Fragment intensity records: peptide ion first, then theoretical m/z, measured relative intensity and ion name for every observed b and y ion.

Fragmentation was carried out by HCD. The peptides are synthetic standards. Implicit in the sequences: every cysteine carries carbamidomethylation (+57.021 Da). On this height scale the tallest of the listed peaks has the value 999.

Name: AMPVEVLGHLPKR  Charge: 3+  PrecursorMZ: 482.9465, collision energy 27
175.119/68 "y(1)"
203.085/136 "b(2)"
354.219/11 "y(6)²⁺"
400.267/125 "y(3)"
410.761/34 "y(7)²⁺"
460.295/45 "y(8)²⁺"
513.351/45 "y(4)"
524.286/11 "b(10)²⁺"
524.817/284 "y(9)²⁺"
574.351/148 "y(10)²⁺"
622.877/999 "y(11)²⁺"
650.410/34 "y(5)"
707.431/79 "y(6)"
820.515/57 "y(7)"
919.584/23 "y(8)"
1048.626/23 "y(9)"

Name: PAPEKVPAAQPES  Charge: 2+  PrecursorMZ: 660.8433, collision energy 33
169.097/260 "b(2)"
235.092/60 "y(2)"
332.145/999 "y(3)"
395.193/20 "b(4)"
460.204/20 "y(4)"
495.274/40 "b(10)²⁺"
523.287/50 "b(5)"
576.798/60 "y(11)²⁺"
622.356/110 "b(6)"
699.331/90 "y(7)"
861.483/20 "b(9)"
989.541/130 "b(10)"
1152.589/70 "y(11)"

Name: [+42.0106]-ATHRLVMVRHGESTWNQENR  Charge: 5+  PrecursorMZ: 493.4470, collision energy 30
175.119/390 "y(1)"
215.103/50 "b(2)"
254.635/80 "b(4)²⁺"
289.162/969 "y(2)"
311.177/140 "b(5)²⁺"
360.711/220 "b(6)²⁺"
415.233/869 "b(10)³⁺"
418.204/999 "y(3)"
426.231/90 "b(7)²⁺"
477.254/470 "b(12)³⁺"
506.265/569 "b(13)³⁺"
508.263/90 "b(4)"
539.947/310 "b(14)³⁺"
546.263/849 "y(4)"
553.816/80 "b(9)²⁺"
601.974/100 "b(15)³⁺"
622.346/100 "b(10)²⁺"
639.988/140 "b(16)³⁺"
660.306/350 "y(5)"
715.378/559 "b(12)²⁺"
750.375/509 "y(18)³⁺"
758.894/340 "b(13)²⁺"
809.418/390 "b(14)²⁺"

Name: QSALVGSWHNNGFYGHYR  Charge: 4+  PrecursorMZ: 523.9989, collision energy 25
216.098/43 "b(2)"
238.124/43 "y(3)²⁺"
266.635/43 "y(4)²⁺"
338.182/43 "y(2)"
348.167/87 "y(5)²⁺"
422.192/65 "y(10)³⁺"
475.241/65 "y(3)"
484.218/43 "y(11)³⁺"
513.229/65 "y(12)³⁺"
532.236/999 "y(13)³⁺"
564.255/65 "y(9)²⁺"
565.259/608 "y(14)³⁺"
602.953/109 "y(15)³⁺"
626.297/22 "b(12)²⁺"
626.633/87 "y(16)³⁺"
632.784/130 "y(10)²⁺"
695.326/195 "y(5)"
725.824/43 "y(11)²⁺"
769.340/43 "y(12)²⁺"
797.850/326 "y(13)²⁺"
847.385/130 "y(14)²⁺"

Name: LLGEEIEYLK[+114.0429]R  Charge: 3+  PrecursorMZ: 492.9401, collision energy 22
175.119/50 "y(1)"
227.175/220 "b(2)"
265.674/20 "y(3)²⁺"
347.206/80 "y(4)²⁺"
411.727/20 "y(5)²⁺"
417.257/120 "y(2)"
468.269/30 "y(6)²⁺"
530.341/130 "y(3)"
532.790/50 "y(7)²⁺"
542.282/90 "b(5)"
597.312/60 "y(8)²⁺"
625.822/999 "y(9)²⁺"
655.366/60 "b(6)"
682.364/330 "y(10)²⁺"
693.404/220 "y(4)"
784.409/70 "b(7)"
822.447/190 "y(5)"
935.531/50 "y(6)"
947.472/40 "b(8)"
1064.573/10 "y(7)"

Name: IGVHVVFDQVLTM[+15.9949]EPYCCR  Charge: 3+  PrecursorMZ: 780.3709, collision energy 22
175.119/20 "y(1)"
335.150/100 "y(2)"
378.152/240 "y(5)²⁺"
442.673/20 "y(6)²⁺"
495.180/80 "y(3)"
498.269/340 "b(9)²⁺"
506.309/30 "b(5)"
516.191/110 "y(7)²⁺"
547.803/460 "b(10)²⁺"
566.715/280 "y(8)²⁺"
604.345/140 "b(11)²⁺"
605.377/30 "b(6)"
623.257/290 "y(9)²⁺"
654.869/290 "b(12)²⁺"
658.244/80 "y(4)"
672.791/30 "y(10)²⁺"
728.387/110 "b(13)²⁺"
755.296/999 "y(5)"
792.908/370 "b(14)²⁺"
841.435/60 "b(15)²⁺"
867.472/30 "b(8)"
884.339/370 "y(6)"
995.531/310 "b(9)"
1031.374/280 "y(7)"
1094.599/460 "b(10)"
1132.422/460 "y(8)"
1207.683/310 "b(11)"
1245.506/200 "y(9)"
1308.731/70 "b(12)"
1455.766/20 "b(13)"
1584.809/80 "b(14)"

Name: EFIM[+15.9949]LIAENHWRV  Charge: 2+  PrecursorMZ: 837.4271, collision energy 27
274.187/190 "y(2)"
277.118/440 "b(2)"
390.202/270 "b(3)"
460.267/270 "y(3)"
537.238/270 "b(4)"
642.830/200 "y(10)²⁺"
650.322/240 "b(5)"
699.372/280 "y(11)²⁺"
711.369/250 "y(5)"
763.406/150 "b(6)"
778.888/130 "b(12)²⁺"
840.411/230 "y(6)"
911.448/999 "y(7)"
1024.532/549 "y(8)"
1137.616/370 "y(9)"
1284.652/200 "y(10)"

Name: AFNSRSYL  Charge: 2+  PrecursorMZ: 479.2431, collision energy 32
132.102/90 "y(1)"
219.113/90 "b(2)"
295.165/20 "y(2)"
443.725/20 "y(7)²⁺"
538.298/40 "y(4)"
576.289/30 "b(5)"
625.330/210 "y(5)"
663.321/50 "b(6)"
739.373/999 "y(6)"
826.384/50 "b(7)"
886.442/80 "y(7)"

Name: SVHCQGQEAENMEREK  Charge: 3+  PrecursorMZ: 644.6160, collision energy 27
147.113/182 "y(1)"
324.167/272 "b(3)"
399.172/136 "b(7)²⁺"
403.695/136 "y(6)²⁺"
463.693/227 "b(8)²⁺"
499.211/227 "b(9)²⁺"
503.735/227 "y(8)²⁺"
568.256/227 "y(9)²⁺"
612.256/227 "b(5)"
620.754/136 "b(11)²⁺"
692.340/136 "y(5)"
724.825/227 "y(12)²⁺"
797.336/272 "b(7)"
804.841/999 "y(13)²⁺"
806.383/318 "y(6)"
873.370/772 "y(14)²⁺"
893.368/136 "b(15)²⁺"
926.378/318 "b(8)"
935.425/227 "y(7)"
997.416/136 "b(9)"
1006.462/182 "y(8)"
1135.505/182 "y(9)"